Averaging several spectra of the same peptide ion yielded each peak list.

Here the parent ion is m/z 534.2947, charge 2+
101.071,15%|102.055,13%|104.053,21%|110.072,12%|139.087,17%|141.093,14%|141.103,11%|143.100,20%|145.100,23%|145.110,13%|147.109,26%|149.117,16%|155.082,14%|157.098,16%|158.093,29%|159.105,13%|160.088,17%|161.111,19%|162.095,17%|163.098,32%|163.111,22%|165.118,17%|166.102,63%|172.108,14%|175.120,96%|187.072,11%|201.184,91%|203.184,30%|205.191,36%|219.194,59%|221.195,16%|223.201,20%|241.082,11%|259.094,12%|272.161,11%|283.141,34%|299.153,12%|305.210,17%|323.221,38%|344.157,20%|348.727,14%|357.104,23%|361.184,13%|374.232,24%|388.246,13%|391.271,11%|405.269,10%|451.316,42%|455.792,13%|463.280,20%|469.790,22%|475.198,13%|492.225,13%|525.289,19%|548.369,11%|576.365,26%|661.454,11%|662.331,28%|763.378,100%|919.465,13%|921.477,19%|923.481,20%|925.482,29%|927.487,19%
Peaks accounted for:
175.120: y1
361.184: y3
492.225: y4
662.331: y6
463.280: b2
576.365: b3
158.093: y1-NH3
344.157: y3-NH3
475.198: y4-NH3
548.369: a3
525.289: p-H2O^2+
102.055: Imm-E
104.053: Imm-M
305.210: tag ion
Leading candidate: [iTRAQ8plex]-TGLMGER (confidence 0.99)
Backbone bonds with an ion: 5 of 6; Protein match: Alkyl hydroperoxide reductase subunit F (ahpF, P35340); Residues: 238-244; Protein's organism: Escherichia coli

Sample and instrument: The sample was taken from Escherichia coli. Peptide fragmentation: HCD.